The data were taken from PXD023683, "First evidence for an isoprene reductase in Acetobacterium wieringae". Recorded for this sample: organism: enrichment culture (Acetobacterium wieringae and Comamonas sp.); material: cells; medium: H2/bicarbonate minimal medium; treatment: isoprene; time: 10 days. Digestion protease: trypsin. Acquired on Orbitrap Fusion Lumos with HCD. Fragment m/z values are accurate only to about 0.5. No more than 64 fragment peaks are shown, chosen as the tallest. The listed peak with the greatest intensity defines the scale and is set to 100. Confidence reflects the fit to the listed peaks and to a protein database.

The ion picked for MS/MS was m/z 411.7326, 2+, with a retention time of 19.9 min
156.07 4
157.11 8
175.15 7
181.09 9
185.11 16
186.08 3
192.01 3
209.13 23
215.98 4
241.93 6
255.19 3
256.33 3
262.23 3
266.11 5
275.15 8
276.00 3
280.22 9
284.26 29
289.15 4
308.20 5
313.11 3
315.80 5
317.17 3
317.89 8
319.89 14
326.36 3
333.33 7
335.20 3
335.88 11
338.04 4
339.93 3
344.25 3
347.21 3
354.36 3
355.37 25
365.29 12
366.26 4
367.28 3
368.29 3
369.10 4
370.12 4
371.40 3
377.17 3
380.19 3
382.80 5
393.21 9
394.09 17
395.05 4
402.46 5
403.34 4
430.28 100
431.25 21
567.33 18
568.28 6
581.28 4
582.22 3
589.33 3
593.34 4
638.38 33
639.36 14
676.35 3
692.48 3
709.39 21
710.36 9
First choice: IAAHPGTR - confident, 99%
Chemical formula: C35H59N13O10 | Monoisotopic mass: 821.4508 Da | Explained intensity: 62%
Fragment matches: 175.15 -> y1+, 333.33 -> y3+, 430.28 -> y4+, 567.33 -> y5+, 284.26 -> y5++, 638.38 -> y6+, 319.89 -> y6++, 709.39 -> y7+, 355.37 -> y7++, 185.11 -> b2+, 256.33 -> b3+, 393.21 -> b4+, 275.15 -> y5-H2O++, 365.29 -> a4+, 431.25 -> y4+ M+1, 568.28 -> y5+ M+1, 639.36 -> y6+ M+1, 710.36 -> y7+ M+1